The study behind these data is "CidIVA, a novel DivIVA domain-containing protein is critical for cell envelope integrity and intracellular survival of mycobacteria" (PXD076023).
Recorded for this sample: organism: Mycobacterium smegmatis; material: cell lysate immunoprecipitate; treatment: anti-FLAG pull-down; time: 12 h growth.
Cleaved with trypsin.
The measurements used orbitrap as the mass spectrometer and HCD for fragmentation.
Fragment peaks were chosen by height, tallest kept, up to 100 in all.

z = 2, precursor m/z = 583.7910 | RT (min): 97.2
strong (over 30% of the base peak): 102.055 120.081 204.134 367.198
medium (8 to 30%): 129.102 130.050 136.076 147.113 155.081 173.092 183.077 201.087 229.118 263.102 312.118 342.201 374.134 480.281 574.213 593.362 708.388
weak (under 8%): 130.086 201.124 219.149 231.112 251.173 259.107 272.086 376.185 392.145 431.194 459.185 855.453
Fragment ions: 147.113 y1+, 204.134 y2+, 367.198 y3+, 480.281 y4+, 593.362 y5+, 708.388 y6+, 855.453 y7+, 183.077 b2+, 312.118 b3+, 459.185 b4+, 574.213 b5+, 129.102 y1-H2O+, 130.086 y1-NH3+, 155.081 a2+, 431.194 a4+, 173.092 int AE-CO, 201.087 int AE, 201.124 int DI-CO, 229.118 int DI, 263.102 int FD, 342.201 int DIL, 374.134 int EFD-H2O, 376.185 int FDI, 392.145 int EFD, 102.055 Imm-E, 120.081 Imm-F, 136.076 Imm-Y
First choice: [Gln->pyro-Glu]-QAEFDILYGK
Estimated confidence: 99%
Chemical formula: C55H79N11O17
Calculated monoisotopic mass: 1165.5655 Da
Precursor mass error: +1.6 ppm
Bond coverage: 8 of 9
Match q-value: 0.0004
Observed mass: 1165.567 Da
Order not fixed by the main ion series: Q1-A2